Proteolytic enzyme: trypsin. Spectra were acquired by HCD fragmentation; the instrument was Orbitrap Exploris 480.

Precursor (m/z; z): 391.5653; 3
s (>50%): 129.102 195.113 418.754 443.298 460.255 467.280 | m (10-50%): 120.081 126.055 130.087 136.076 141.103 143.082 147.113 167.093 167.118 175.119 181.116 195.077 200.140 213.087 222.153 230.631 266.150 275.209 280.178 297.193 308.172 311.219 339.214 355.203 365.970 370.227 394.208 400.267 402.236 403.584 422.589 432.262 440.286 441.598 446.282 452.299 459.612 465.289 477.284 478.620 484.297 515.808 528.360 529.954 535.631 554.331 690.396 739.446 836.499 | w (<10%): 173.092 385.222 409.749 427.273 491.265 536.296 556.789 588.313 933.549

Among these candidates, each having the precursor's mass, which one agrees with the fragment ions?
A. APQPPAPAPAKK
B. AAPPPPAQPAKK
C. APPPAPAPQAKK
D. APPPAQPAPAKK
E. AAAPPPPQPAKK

B, namely AAPPPPAQPAKK.

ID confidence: very strong, 99%
Peak labels: y1-H2O (129.10) | y1-NH3 (130.09) | b2 (143.08) | y1 (147.11) | y4^2+ (222.15) | internal APP (266.15) | y2 (275.21) | internal PAK (297.19) | y7^2+ (370.23) | internal PPAQ (394.21) | y8^2+ (418.75) | y4 (443.30) | internal PPPPA (460.26) | y9^2+ (467.28) | internal PPPAQ (491.27) | y10^2+ (515.81) | y5-NH3 (554.33) | internal PPPPAQ (588.31) | y7 (739.45) | y8 (836.50) | y9 (933.55)